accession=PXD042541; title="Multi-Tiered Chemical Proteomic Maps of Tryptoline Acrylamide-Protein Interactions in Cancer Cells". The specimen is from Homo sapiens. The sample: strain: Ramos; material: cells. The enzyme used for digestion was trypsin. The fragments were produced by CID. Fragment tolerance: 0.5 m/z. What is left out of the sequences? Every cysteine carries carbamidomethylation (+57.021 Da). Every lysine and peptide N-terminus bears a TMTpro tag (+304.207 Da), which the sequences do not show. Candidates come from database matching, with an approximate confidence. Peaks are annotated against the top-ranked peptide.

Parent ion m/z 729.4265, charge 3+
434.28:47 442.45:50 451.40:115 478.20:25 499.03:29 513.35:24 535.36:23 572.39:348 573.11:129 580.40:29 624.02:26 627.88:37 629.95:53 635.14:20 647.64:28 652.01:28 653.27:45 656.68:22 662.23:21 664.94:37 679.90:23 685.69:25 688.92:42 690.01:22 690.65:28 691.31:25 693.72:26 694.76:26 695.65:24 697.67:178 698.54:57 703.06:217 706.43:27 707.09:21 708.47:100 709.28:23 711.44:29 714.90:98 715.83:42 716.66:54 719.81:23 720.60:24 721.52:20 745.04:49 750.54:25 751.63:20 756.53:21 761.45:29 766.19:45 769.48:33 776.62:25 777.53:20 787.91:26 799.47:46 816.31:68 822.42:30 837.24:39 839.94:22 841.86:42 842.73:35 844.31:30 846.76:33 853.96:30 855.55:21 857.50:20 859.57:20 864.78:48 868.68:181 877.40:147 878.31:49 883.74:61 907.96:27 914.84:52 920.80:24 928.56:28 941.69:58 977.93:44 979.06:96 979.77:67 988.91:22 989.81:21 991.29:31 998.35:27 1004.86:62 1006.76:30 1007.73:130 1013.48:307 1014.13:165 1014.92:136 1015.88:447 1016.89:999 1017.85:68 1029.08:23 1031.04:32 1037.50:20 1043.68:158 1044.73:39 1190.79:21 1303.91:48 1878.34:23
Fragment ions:
mz,ion
434.28,b1
451.40,y1
535.36,b2
572.39,y4²⁺
745.04,y7²⁺
799.47,b4
868.68,b9²⁺
877.40,y9²⁺
883.74,y2
928.56,b5
1043.68,b6
1044.73,b6 13C
1190.79,b7
1303.91,b8
Candidate peptides:
* ETYTEDFIKK	confident
Modifications: only the fixed ones
Monoisotopic mass: 2185.2452 Da
Precursor mass error: +5.7 ppm
Explained intensity: 20%
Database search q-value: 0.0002
From protein: Small ribosomal subunit protein uS9m (MRPS9, P82933)
Location: 67-76
Neutral mass: 2185.258 Da